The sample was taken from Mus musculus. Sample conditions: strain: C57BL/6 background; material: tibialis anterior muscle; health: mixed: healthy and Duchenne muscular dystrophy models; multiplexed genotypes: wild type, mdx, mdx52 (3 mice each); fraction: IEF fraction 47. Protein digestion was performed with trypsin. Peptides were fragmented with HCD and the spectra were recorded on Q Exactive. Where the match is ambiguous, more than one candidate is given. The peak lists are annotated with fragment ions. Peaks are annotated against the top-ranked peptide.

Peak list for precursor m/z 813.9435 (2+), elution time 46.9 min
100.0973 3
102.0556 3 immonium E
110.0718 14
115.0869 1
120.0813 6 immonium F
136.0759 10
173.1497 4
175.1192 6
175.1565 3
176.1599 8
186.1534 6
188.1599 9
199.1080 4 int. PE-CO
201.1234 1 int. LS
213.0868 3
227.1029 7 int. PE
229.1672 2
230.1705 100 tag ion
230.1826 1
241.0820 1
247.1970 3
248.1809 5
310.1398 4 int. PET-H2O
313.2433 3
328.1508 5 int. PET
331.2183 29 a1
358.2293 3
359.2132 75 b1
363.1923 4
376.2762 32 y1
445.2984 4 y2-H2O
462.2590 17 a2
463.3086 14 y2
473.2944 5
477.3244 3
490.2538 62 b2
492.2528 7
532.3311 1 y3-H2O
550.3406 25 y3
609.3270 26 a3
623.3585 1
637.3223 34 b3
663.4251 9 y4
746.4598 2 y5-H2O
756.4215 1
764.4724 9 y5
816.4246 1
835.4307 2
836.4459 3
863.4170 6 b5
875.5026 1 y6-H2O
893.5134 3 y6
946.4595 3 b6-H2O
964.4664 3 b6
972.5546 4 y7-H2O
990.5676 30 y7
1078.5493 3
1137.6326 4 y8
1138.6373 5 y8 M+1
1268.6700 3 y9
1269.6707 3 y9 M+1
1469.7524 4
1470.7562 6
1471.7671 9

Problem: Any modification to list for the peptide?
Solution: Yes, specifically a TMT 6/10/11-plex tag on the N-terminus and a TMT 6/10/11-plex tag on K10.

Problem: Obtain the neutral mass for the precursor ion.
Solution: (m/z − 1.00728) × 2 = 1625.872 Da.

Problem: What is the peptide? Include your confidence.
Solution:
1. [+229.1629]-EMFPETLSSK[+229.1629]: almost certain, 99%